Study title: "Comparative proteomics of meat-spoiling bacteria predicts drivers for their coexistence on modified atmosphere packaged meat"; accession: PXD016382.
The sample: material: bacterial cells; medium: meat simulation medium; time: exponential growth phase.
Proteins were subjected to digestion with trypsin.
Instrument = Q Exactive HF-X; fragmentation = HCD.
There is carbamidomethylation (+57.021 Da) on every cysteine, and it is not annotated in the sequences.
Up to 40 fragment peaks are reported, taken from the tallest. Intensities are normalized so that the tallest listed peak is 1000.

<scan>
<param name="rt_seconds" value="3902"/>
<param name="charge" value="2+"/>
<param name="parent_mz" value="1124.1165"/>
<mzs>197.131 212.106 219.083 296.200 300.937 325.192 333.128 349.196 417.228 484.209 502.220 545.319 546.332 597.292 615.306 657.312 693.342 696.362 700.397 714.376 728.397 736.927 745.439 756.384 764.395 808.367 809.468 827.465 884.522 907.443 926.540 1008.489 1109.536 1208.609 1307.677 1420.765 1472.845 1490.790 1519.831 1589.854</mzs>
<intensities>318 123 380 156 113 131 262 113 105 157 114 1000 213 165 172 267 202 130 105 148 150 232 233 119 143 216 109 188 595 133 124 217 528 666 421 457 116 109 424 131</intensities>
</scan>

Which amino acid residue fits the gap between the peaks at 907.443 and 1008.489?
A difference of 101.046 is observed; it matches threonine (T), residue mass 101.048.

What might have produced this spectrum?
1. ILSEDGIVLVVTTVDFENQR (99%)

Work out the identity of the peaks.
y(10) (1208.609), y(9) (1109.536), y(12) (1420.765), y(13) (1519.831), y(11) (1307.677), y(8) (1008.489), y(6) (808.367), y(5) (693.342), b(8) (827.465), b(6) (615.306), b(6)-H2O (597.292), b(3)-H2O (296.200), b(7) (728.397), y(7) (907.443), y(3) (417.228), a(7) (700.397)
Another precursor seems to contribute: M[Oxidation]ANPNIVEEVM[Oxidation]AAVSIPVMAK (2+), giving b(2) (219.083), b(3) (333.128), y(3) (349.196), y(5) (545.319), b(6) (657.312), y(7) (745.439), b(7) (756.384), y(14) (1490.790), y(15) (1589.854)